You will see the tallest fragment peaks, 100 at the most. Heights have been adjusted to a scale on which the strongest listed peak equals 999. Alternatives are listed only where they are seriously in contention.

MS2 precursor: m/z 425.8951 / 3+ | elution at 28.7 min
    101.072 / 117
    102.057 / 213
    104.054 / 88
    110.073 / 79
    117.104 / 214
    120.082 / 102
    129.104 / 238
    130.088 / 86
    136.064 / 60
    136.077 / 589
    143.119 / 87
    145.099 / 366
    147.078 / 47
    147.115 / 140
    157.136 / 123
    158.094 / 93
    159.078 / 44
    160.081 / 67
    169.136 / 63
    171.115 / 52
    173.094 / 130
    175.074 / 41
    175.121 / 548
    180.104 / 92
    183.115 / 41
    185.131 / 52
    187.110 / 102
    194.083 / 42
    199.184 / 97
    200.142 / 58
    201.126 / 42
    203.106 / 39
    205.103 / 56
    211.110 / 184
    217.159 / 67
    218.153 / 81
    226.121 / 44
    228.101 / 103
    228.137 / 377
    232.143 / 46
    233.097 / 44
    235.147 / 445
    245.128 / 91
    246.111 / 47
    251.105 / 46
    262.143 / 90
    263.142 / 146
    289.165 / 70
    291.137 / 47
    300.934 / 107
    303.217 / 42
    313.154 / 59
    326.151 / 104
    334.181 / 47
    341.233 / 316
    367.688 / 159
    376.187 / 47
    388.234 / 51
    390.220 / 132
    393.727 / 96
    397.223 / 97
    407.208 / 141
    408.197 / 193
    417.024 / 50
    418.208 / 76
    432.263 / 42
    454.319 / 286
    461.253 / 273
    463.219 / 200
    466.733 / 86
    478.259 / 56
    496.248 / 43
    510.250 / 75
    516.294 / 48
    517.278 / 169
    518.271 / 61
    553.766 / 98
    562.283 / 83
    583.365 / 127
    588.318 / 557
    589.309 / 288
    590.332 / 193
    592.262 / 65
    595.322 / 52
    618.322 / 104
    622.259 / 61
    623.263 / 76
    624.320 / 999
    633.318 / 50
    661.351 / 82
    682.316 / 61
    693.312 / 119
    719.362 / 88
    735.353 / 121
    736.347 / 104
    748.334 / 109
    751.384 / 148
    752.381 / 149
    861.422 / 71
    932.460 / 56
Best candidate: RIAIETESNDK, 0.90
Mods: none
Precursor error: +13.2 ppm
Matched intensity: 15%
Backbone bonds with an ion: 8 of 10
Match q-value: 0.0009
Taxon: Leuconostoc gelidum
Observed mass: 1274.663 Da
Fragment assignments:
- 102.057: imm E
- 129.104: y1-H2O
- 130.088: y1-NH3
- 147.115: y1
- 262.143: y2
- 341.233: b3
- 376.187: y3
- 454.319: b4
- 463.219: y4
- 583.365: b5
- 592.262: y5
- 693.312: y6

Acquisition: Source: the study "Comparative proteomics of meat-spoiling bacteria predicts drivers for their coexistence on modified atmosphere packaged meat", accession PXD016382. Cells lysed in 8 M urea by bead beating, reduced (DTT), alkylated (chloroacetamide), trypsin digested, desalted; nanoLC C18 50 min gradient on Q Exactive HF-X, DDA, HCD, positive mode, label-free quantification. Experimental condition: material: bacterial cells; medium: meat simulation medium; time: exponential growth phase. The digesting enzyme was trypsin. Setup: Q Exactive HF-X, HCD.